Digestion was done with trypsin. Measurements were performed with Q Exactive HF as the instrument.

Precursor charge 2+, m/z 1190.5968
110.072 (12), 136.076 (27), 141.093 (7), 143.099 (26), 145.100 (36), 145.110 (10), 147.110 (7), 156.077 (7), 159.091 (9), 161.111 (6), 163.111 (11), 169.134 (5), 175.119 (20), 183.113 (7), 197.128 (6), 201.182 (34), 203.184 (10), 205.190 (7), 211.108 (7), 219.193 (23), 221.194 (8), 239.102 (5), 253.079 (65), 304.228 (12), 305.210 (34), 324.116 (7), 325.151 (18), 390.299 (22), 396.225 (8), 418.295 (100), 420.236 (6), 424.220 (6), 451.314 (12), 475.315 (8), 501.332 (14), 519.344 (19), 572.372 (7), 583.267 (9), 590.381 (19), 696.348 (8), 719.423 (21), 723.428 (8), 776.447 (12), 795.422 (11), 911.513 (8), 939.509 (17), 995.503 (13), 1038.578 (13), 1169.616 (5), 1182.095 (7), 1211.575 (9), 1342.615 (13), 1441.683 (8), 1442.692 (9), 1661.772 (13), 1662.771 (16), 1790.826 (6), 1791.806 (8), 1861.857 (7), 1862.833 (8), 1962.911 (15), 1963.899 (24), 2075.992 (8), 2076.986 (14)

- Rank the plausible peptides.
  (itraq8)-ITAEGYVMSEAEVINYMR
Certainty: very high, 99%

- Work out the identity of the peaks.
  m/z 136.076: imm(Y)
m/z 175.119: y1
m/z 390.299: a1
m/z 418.295: b1
m/z 501.332: b2-H2O
m/z 519.344: b2
m/z 572.372: b3-H2O
m/z 583.267: y4
m/z 590.381: b3
m/z 696.348: y5
m/z 719.423: b4
m/z 776.447: b5
m/z 795.422: y6
m/z 911.513: a6
m/z 939.509: b6
m/z 995.503: y8
m/z 1038.578: b7
m/z 1169.616: b8
m/z 1182.095: precursor-NH3++
m/z 1211.575: y10
m/z 1342.615: y11
m/z 1441.683: y12
m/z 1442.692: y12 M+1
m/z 1661.772: y14
m/z 1662.771: y14 M+1
m/z 1790.826: y15
m/z 1861.857: y16
m/z 1962.911: y17
m/z 1963.899: y17 M+1

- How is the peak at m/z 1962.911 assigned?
  m/z 1962.911 = y17; the last 17 residues (TAEGYVMSEAEVINYMR), charge 1+.

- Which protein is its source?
  Projectin (C7M84_009915, A0A423T5K0), residues 17 to 34.